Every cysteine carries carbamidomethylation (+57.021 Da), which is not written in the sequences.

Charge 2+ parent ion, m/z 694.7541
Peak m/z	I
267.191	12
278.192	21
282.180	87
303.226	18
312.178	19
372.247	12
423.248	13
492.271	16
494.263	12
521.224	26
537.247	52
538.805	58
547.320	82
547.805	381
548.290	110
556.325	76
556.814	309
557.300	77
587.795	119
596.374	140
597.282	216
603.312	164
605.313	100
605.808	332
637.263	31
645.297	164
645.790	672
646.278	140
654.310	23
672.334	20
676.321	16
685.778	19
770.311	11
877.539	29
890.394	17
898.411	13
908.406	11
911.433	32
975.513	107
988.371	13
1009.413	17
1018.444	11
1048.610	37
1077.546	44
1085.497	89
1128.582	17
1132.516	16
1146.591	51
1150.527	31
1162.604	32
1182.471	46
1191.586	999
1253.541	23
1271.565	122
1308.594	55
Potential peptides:
1) S(+79.97)RS(+79.97)KS(+79.97)PGHHR, 0.70
2) none of these, 0.30
Peak annotations: 603.312 [y_5], 521.224 [b_4-H3PO4], 672.334 [y_6-H3PO4], 312.178 [y_2], 898.411 [y_7], 770.311 [y_6]

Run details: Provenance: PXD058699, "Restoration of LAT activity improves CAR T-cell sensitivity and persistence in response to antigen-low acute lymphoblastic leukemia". The material is from Homo sapiens. The proteins underwent trypsin digestion. The data come from Q Exactive HF-X. Note that fragments of known charge are reported as if singly charged.